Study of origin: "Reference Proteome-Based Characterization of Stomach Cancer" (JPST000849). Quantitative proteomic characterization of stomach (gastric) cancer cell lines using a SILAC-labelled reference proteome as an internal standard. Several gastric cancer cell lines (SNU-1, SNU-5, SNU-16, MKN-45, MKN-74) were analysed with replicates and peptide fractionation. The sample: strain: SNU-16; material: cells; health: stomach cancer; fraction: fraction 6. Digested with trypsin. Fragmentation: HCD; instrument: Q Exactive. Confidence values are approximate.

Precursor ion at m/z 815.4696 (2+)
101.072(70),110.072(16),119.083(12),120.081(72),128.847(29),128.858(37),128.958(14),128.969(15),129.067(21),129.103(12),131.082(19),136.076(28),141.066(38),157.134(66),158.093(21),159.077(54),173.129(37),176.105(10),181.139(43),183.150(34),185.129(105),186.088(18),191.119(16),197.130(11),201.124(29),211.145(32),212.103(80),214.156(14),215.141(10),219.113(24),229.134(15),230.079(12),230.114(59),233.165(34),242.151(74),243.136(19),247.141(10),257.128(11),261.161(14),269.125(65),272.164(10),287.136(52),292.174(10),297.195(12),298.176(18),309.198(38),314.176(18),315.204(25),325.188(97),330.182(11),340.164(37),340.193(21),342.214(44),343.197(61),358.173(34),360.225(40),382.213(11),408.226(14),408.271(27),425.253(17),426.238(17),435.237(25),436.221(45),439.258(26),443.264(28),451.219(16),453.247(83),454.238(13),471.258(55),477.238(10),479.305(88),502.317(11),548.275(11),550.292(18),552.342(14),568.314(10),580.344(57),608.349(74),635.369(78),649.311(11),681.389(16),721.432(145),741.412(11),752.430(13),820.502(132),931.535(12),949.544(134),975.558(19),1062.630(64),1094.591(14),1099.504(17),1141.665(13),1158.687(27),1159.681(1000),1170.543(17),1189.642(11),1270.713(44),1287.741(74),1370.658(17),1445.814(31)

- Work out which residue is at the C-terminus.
  Arginine, R.

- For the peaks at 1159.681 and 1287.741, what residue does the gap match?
  The separation is 128.060, consistent with glutamine (Q) at residue mass 128.059.

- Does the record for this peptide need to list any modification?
  Yes, list a heavy SILAC label on R15.

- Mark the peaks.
  181.139 = y1 +R(+6) | 309.198 = y2 +Q | 408.271 = y3 +V | 479.305 = y4 +A | 608.349 = y5 +E | 721.432 = y6 +L | 820.502 = y7 +V | 949.544 = y8 +E | 1062.630 = y9 +L | 1159.681 = y10 +P | 580.344 = y10++ | 1287.741 = y11 +Q | 1445.814 = y13 +GT | 185.129 = b2 +LA | 242.151 = b3 +G | 343.197 = b4 +T | 471.258 = b5 +Q | 568.314 = b6 +P | 681.389 = b7 +L | 292.174 = y2-NH3 | 931.535 = y8-H2O | 1141.665 = y10-H2O | 1270.713 = y11-NH3 | 635.369 = y11-H2O++ | 325.188 = b4-H2O | 453.247 = b5-H2O | 157.134 = a2 | 214.156 = a3 | 315.204 = a4 | 443.264 = a5 | 129.067 = int. AG | 131.082 = int. GT-CO | 141.066 = int. GT-H2O | 159.077 = int. GT | 183.150 = int. PL-CO | 211.145 = int. PL | 212.103 = int. TQ-H2O | 215.141 = int. LE-CO | 230.114 = int. TQ | 243.136 = int. LE | 269.125 = int. GTQ-H2O | 287.136 = int. GTQ | 358.173 = int. AGTQ | 439.258 = int. PLEV | 552.342 = int. PLEVL | 101.072 = immonium Q

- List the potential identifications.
  LAGTQPLEVLEAVQR(+6)
How sure: secure
Close rivals: n/a

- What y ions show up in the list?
  y1, y2, y3, y4, y5, y6, y7, y8, y9, y10, y11 and y13.

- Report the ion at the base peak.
  It is y10 at m/z 1159.681: the last 10 residues (PLEVLEAVQR), charge 1+.

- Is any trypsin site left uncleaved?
  Zero missed sites.